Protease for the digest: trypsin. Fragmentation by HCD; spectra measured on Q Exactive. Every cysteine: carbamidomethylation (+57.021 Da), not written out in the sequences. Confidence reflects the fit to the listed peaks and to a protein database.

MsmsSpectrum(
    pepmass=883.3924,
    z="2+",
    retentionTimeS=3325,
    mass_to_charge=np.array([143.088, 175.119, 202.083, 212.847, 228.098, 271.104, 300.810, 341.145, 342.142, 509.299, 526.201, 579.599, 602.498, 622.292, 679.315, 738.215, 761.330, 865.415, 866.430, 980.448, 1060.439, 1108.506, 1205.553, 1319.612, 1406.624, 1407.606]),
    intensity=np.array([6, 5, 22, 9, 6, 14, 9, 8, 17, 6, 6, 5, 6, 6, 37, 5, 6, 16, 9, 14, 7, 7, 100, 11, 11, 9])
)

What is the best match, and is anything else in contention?
NSSASNPQDSVGSLCSR (prob. 0.99)

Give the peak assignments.
y1 = 175.119; y5 = 622.292; y6 = 679.315; y8 = 865.415; y9 = 980.448; y10 = 1108.506; y11 = 1205.553; y12 = 1319.612; y13 = 1406.624; b2 = 202.083; b3-H2O = 271.104; b4-H2O = 342.142; int PQD = 341.145

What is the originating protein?
Paxillin (Pxn, Q66H76), residues 94 to 110.

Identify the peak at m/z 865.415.
Peak m/z 865.415 -> y8: the last 8 residues (SVGSLCSR), charge 1+.

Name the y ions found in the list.
y1, y5, y6, y8, y9, y10, y11, y12 and y13.